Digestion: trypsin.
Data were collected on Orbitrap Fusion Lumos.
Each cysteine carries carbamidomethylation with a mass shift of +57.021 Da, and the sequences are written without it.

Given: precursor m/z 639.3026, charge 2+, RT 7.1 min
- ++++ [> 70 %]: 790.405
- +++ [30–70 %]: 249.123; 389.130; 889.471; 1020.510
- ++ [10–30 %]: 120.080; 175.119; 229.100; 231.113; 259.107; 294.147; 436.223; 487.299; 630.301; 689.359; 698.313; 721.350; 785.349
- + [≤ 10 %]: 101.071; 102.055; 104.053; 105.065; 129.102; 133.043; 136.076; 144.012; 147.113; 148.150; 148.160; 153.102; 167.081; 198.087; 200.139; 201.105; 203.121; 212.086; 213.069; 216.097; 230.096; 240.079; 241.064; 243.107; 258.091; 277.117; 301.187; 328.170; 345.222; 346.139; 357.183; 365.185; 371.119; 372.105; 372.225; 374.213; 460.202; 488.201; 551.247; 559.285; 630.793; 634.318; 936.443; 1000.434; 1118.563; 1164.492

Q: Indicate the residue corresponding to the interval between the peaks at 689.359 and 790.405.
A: The peaks are 101.046 apart, matching threonine (T) with residue mass 101.048.

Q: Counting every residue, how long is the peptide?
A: 11 amino acid residues.

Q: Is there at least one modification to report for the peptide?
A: Negative.

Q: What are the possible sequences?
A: CPMVTSDIAQR, probability 99%

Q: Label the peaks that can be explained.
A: {"y1+": 175.119, "y3+": 374.213, "y4+": 487.299, "y6+": 689.359, "y7+": 790.405, "y8+": 889.471, "y9+": 1020.510, "y10++": 559.285, "b2+": 258.091, "b3+": 389.130, "b4+": 488.201, "y3-NH3+": 357.183, "b2-H2O+": 240.079, "b3-H2O+": 371.119, "a1+": 133.043, "a2+": 230.096, "a4+": 460.202, "p-H2O++": 630.301, "p-NH3++": 630.793, "int. PM-CO": 201.105, "int. PM": 229.100, "int. PMV": 328.170, "immonium Q": 101.071, "immonium M": 104.053}

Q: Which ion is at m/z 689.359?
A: Ion y6+ is the peak at m/z 689.359: the last 6 residues (SDIAQR), charge 1+.

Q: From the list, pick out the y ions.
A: y1, y3, y4, y6, y7, y8, y9 and y10.